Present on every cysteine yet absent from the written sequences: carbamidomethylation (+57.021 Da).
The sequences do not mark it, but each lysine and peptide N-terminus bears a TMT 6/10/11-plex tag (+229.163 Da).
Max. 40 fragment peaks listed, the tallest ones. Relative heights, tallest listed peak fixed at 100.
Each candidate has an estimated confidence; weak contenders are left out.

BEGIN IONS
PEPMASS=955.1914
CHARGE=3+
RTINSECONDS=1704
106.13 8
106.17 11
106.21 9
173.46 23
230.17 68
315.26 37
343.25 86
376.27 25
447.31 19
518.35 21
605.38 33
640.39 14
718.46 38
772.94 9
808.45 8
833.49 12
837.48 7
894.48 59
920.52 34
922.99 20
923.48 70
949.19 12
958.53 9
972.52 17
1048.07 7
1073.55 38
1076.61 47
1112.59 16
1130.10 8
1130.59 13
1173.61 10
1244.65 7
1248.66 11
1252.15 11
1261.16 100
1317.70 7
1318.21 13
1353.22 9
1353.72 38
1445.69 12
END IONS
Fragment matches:
  376.27 y1 +K
  447.31 y2 +A
  518.35 y3 +A
  605.38 y4 +S
  718.46 y5 +L
  833.49 y6 +D
  920.52 y7 +S
  1076.61 y9 +GV
  1248.66 y11 +GD
  1048.07 y18 2+
  1112.59 y19 2+ +E
  1261.16 y22 2+ +PAE
  343.25 b1 +L
  640.39 b4 +PAE
  772.94 b11 2+
  808.45 b12 2+ +A
  894.48 b14 2+ +GD
  922.99 b15 2+ +G
  972.52 b16 2+ +V
  1073.55 b18 2+ +SD
  1130.10 b19 2+ +L
  1173.61 b20 2+ +S
  1244.65 b22 2+ +AA
  1252.15 y22-H2O 2+
  315.26 a1
  949.19 parent-H2O 3+
  230.17 cleaved tag
  1130.59 b19 2+ isotope
ID: LPAEERPVLFYAGDGVSDLSAAK
Conf.: 0.99
Mods: only the fixed ones
Molecular formula: C124[13C]8H209N29[15N]2O39
Calculated mass: 2862.5533 Da
Intensity explained: 78%
Protein match: Phosphatase-like protein (CTHT_0037080, G0S7P6)
Protein positions: 180-202
Observed mass: 2862.552 Da
Stretches of unproven order: P2-E4, R6-Y11, G13-D14

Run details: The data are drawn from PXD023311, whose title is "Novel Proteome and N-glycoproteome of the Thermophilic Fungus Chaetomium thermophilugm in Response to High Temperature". The sample derives from Thermochaetoides thermophila. Sample details: strain: CGMCC 3.17990; material: mycelium; medium: CCM medium; time: 3 days growth; temperature: 30, 50 and 55 °C mixed in one TMT set; fraction: 2. Proteolysis: trypsin. Instrument = Q Exactive Plus; fragmentation = HCD.